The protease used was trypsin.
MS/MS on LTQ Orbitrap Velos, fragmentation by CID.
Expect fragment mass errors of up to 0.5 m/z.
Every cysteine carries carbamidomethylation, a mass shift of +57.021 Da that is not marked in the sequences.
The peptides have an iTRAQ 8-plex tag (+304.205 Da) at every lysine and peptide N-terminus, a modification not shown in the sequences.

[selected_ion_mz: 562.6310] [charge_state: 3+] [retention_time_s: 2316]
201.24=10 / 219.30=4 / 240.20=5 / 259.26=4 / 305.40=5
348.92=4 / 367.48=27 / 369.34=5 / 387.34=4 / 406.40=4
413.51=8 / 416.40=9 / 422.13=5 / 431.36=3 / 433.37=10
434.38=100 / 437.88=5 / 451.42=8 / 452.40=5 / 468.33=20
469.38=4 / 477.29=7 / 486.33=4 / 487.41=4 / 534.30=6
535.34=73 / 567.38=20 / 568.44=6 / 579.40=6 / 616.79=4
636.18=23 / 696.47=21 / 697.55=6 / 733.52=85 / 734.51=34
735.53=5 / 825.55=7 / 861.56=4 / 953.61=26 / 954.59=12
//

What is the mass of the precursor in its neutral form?
Mass (neutral) 1684.871 Da, computed as (m/z − 1.00728) × 3.

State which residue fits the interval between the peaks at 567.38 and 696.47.
Subtraction gives 129.09, which matches the residue mass of glutamate (E) (129.04).

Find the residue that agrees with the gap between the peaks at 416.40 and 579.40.
Measured gap 163.00 versus residue mass 163.06: a match to tyrosine (Y).

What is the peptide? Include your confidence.
YVEEQPGYLQR (secure)

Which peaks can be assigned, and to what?
416.40 → y3
579.40 → y4
733.52 → y6
367.48 → y6++
861.56 → y7
431.36 → y7++
468.33 → b1
567.38 → b2
696.47 → b3
825.55 → b4
413.51 → b4++
953.61 → b5
477.29 → b5++
636.18 → b8++
469.38 → b1 isotope
568.44 → b2 isotope
697.55 → b3 isotope
734.51 → y6 isotope
954.59 → b5 isotope